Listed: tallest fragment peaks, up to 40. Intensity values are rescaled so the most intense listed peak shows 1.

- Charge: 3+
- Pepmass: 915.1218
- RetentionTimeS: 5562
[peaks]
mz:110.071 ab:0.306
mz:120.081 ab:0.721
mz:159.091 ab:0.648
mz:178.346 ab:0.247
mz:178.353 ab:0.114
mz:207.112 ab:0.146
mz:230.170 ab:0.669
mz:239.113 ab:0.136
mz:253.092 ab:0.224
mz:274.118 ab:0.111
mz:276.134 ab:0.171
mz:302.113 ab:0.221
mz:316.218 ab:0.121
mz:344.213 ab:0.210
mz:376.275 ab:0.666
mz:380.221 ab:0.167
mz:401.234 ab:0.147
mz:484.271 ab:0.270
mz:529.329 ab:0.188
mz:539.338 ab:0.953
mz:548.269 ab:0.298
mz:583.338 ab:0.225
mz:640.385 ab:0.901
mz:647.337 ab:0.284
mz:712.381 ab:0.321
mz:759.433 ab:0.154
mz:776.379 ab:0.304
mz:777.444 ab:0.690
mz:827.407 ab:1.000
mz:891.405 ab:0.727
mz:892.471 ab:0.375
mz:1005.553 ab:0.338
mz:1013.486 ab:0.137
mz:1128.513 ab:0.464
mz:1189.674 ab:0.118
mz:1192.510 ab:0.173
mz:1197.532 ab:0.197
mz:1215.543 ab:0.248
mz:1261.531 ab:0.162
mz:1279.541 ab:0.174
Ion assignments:
Imm-H 110.071
Imm-F 120.081
Imm-W 159.091
tag ion 230.170
internal HT 239.113
internal DH 253.092
internal DW-CO 274.118
internal FQ 276.134
internal DW 302.113
a1 316.218
b1 344.213
y1 376.275
y4-H2O^2 380.221
b2 401.234
b3-CH4SO 484.271
y2 539.338
b3 548.269
b4-CH4SO 583.338
y3 640.385
b4 647.337
b5-CH4SO 712.381
y4-H2O 759.433
b5 776.379
y4 777.444
b6-CH4SO 827.407
b6 891.405
y5 892.471
y6 1005.553
b7-CH4SO 1013.486
b8-CH4SO 1128.513
y8 1189.674
b8 1192.510
b9-CH4SO 1215.543
b9-H2O 1261.531
b9 1279.541
Possible peptides:
  (+229.16)-NGM(+15.99)VEDWDSFQAILDHTYK(+229.16) | very high, 99%
PTMs: a TMT 6/10/11-plex tag on the N-terminus, oxidation on M3 and a TMT 6/10/11-plex tag on K19
Error: +2.6 ppm
Explained intensity: 94%
Precursor neutral mass: 2742.344 Da
Order not fixed by the main ion series: W7-D8, F10-Q11, A12-I13

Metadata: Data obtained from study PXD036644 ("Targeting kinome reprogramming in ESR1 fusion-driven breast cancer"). The study's record names Homo sapiens and Mus musculus. Conditions of this sample: material: patient-derived xenograft tumor; clinical group: ER-positive breast cancer; fraction: 04. The proteins were cleaved with trypsin. For these measurements the instrument was LTQ Orbitrap and fragmentation was done by HCD.